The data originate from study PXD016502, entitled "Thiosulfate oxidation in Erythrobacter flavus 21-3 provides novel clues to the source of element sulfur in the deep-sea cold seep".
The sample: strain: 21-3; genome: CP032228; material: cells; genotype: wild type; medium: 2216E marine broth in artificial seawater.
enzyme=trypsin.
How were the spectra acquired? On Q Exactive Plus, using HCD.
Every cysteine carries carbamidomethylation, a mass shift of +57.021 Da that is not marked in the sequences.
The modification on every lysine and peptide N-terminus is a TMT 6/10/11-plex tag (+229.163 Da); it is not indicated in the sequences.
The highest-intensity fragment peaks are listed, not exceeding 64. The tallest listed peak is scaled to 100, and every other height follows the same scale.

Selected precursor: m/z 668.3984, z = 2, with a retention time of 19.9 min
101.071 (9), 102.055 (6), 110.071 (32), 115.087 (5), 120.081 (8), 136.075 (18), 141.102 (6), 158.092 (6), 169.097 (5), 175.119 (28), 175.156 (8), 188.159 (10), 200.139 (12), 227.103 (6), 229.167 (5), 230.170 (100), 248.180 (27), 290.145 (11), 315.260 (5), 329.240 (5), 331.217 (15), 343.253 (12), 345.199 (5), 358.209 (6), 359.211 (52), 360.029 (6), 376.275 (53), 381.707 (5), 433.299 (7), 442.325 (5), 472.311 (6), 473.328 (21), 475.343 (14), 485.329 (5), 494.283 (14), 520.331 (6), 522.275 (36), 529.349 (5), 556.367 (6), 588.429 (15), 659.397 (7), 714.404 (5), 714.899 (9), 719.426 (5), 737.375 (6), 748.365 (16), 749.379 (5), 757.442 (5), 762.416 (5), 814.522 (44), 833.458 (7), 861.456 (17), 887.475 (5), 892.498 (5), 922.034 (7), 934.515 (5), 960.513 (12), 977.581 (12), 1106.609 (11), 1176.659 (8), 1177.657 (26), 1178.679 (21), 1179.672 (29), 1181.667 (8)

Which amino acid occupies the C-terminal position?
Lysine (K)

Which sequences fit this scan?
EYPELVK, 98%

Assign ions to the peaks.
376.275	y1 +K
475.343	y2 +V
588.429	y3 +L
814.522	y5 +PE
977.581	y6 +Y
359.211	b1 +E
522.275	b2 +Y
748.365	b4 +PE
861.456	b5 +L
960.513	b6 +V
331.217	a1
494.283	a2
833.458	a5
659.397	p-H2O++
102.055	Imm-E
136.075	Imm-Y
230.170	tag ion

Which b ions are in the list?
b1, b2, b4, b5 and b6.